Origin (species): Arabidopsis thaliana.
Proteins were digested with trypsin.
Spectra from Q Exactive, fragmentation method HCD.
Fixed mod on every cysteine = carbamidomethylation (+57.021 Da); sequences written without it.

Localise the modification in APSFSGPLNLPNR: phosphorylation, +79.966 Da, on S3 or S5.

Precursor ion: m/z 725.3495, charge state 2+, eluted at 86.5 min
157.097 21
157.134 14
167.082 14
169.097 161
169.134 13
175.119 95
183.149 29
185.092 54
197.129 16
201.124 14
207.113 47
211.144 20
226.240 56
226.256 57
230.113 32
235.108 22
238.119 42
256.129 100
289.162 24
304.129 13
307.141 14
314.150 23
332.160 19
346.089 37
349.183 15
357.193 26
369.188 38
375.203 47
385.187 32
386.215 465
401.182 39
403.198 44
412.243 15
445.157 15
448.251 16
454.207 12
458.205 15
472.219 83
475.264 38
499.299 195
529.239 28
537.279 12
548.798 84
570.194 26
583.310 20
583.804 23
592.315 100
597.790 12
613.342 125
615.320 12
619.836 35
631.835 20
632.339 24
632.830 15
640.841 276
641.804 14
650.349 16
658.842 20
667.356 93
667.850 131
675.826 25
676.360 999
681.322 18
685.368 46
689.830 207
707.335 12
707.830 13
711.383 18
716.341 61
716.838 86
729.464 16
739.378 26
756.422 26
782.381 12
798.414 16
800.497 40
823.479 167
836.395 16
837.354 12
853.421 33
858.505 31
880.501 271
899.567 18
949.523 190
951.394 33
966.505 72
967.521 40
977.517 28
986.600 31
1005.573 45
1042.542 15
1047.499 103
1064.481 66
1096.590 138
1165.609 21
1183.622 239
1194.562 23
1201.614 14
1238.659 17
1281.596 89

On the basis of b3 at 256.129, b4 at 403.198 and y9 at 1047.499, the site that fits is S5, not S3. The modification lies on S5, hence APSFS[+79.9663]GPLNLPNR.

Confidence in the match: 0.99
Identified fragments: internal-PS-CO at 157.097 | internal-PS-H2O at 167.082 | b2 at 169.097 | y1 at 175.119 | internal-PL-CO at 183.149 | internal-PS at 185.092 | internal-SF-CO at 207.113 | internal-PL at 211.144 | internal-SF at 235.108 | b3-H2O at 238.119 | b3 at 256.129 | y2 at 289.162 | internal-PSF-H2O at 314.150 | internal-PSF at 332.160 | y3-NH3 at 369.188 | a4 at 375.203 | b4-H2O at 385.187 | y3 at 386.215 | b4 at 403.198 | y7²⁺ at 412.243 | b5-H3PO4 at 472.219 | y9-H3PO4²⁺ at 475.264 | y4 at 499.299 | b6-H3PO4 at 529.239 | y10-H3PO4²⁺ at 548.798 | b5 at 570.194 | y11-H3PO4²⁺ at 592.315 | y10²⁺ at 597.790 | y5 at 613.342 | y12-H3PO4²⁺ at 640.841 | precursor-H3PO4²⁺ at 676.360 | y12-NH3²⁺ at 681.322 | y12²⁺ at 689.830 | precursor-H2O²⁺ at 716.341 | precursor-NH3²⁺ at 716.838 | b8-H3PO4 at 739.378 | y7 at 823.479 | b8 at 837.354 | b9-H3PO4 at 853.421 | y8 at 880.501 | y9-H3PO4 at 949.523 | b9 at 951.394 | b10-H3PO4 at 966.505 | y9 at 1047.499 | b10 at 1064.481 | y10-H3PO4 at 1096.590 | y11-H3PO4 at 1183.622 | y10 at 1194.562 | y11 at 1281.596